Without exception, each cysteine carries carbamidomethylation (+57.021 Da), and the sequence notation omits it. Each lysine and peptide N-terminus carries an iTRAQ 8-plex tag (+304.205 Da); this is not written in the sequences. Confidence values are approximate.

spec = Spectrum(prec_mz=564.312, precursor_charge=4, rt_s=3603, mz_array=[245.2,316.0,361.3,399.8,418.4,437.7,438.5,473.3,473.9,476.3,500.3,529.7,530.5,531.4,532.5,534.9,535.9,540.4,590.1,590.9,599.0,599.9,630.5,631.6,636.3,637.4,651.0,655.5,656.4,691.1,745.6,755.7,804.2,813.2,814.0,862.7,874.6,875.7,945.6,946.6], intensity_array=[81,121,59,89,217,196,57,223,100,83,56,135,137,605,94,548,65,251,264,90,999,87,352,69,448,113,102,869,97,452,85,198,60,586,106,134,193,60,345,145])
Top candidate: LLVDEAIQKCDGER - 0.99
Chemical formula: C82[13C]14H164N26[15N]2O31S
Protein: Serine--tRNA ligase, cytoplasmic (Sars1, Q6P799)
Protein positions: 108-121
Stretches of unproven order: G12-R14
Explained peaks:
599.0,y7++
655.5,y8++
531.4,b2+
813.2,y11++
534.9,y6++
691.1,y9++
636.3,y5+
630.5,b3+
945.6,b6+
473.3,b6++
418.4,b1+
755.7,y10++
874.6,b5+
946.6,b6+ M+1
862.7,y12++
637.4,y5+ M+1
532.5,b2+ M+1
399.8,y7+++
745.6,b4+
476.3,y4+
631.6,b3+ M+1
875.7,b5+ M+1
804.2,y11-H2O++
361.3,y3+

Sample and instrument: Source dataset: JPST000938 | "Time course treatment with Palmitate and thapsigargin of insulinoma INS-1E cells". The material is from Rattus rattus. Experimental condition: material: INS-1E insulinoma cells; strain: INS-1E. The sample was digested using trypsin. MS/MS on LTQ Orbitrap Velos, fragmentation by CID. MS2 resolution: low (0.5 m/z tolerance).